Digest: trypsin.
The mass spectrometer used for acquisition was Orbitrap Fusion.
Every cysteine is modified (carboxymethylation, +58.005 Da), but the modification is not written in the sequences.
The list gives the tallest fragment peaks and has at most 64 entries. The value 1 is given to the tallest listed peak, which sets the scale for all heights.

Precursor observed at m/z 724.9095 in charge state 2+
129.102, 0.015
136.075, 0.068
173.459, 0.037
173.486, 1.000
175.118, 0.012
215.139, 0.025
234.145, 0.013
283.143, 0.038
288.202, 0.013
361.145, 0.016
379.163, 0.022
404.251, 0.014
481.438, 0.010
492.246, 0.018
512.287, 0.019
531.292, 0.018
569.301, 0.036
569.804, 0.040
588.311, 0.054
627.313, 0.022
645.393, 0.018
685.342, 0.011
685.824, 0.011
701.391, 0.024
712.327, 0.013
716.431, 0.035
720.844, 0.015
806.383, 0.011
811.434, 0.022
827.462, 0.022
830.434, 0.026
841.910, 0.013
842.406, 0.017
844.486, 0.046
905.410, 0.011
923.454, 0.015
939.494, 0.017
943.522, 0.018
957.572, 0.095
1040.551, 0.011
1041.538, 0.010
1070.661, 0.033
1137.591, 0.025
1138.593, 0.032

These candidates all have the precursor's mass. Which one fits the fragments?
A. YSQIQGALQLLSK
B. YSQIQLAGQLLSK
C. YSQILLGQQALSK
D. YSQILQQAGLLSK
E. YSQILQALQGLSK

Answer: E (YSQILQALQGLSK). Matched b and y ions by option: 5 for A, 7 for B, 6 for C, 7 for D and 9 for E.

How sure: confident
Assigned peaks: 234.145: y2, 404.251: y4, 645.393: y6, 716.431: y7, 844.486: y8, 957.572: y9, 1070.661: y10, 379.163: b3, 492.246: b4, 129.102: y1-H2O, 827.462: y8-NH3, 136.075: imm(Y)